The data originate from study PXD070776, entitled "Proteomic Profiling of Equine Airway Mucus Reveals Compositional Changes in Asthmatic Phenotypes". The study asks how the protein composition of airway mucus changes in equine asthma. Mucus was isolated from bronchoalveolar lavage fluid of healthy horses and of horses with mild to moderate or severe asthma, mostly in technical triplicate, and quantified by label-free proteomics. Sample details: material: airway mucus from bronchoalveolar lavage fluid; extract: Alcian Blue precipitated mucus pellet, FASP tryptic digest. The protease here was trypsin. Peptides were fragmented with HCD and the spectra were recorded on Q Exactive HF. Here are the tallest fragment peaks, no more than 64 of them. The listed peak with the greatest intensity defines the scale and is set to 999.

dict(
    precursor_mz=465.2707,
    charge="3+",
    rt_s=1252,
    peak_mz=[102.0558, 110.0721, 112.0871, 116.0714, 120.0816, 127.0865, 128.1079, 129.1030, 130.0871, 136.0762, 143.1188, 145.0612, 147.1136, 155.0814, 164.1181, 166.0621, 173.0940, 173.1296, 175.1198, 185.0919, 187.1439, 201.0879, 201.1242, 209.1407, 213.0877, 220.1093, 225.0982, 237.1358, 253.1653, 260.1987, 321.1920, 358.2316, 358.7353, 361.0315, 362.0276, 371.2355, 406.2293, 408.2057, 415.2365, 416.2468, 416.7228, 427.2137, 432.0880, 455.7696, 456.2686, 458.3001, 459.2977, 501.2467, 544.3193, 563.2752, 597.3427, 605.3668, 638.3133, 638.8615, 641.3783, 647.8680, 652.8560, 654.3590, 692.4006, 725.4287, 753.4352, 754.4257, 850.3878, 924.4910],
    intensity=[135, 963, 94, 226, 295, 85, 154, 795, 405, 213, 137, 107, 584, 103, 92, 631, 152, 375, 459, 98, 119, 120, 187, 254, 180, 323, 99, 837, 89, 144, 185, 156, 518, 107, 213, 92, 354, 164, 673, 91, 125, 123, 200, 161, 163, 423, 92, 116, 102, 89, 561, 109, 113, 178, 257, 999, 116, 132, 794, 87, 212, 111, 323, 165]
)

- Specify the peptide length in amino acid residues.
  Its length is 12 residues.

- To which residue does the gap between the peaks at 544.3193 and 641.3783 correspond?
  The observed gap, 97.0590, agrees with the residue mass of proline (P), 97.0528.

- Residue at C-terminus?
  Arginine, R.

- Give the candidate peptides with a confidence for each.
  1. VTLRPGEPQQLR | firm

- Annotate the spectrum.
  y1 (175.1198) | y4 (544.3193) | y5 (641.3783) | y5^2 (321.1920) | y8 (924.4910) | y10^2 (597.3427) | y11^2 (647.8680) | b2 (201.1242) | b7 (753.4352) | y11-H2O^2 (638.8615) | a2 (173.1296) | a7 (725.4287) | imm E (102.0558) | imm R-NH3 (112.0871)

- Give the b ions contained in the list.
  b2 and b7.

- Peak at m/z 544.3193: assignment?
  The peak at m/z 544.3193 is y4: the last 4 residues (QQLR), charge 1+.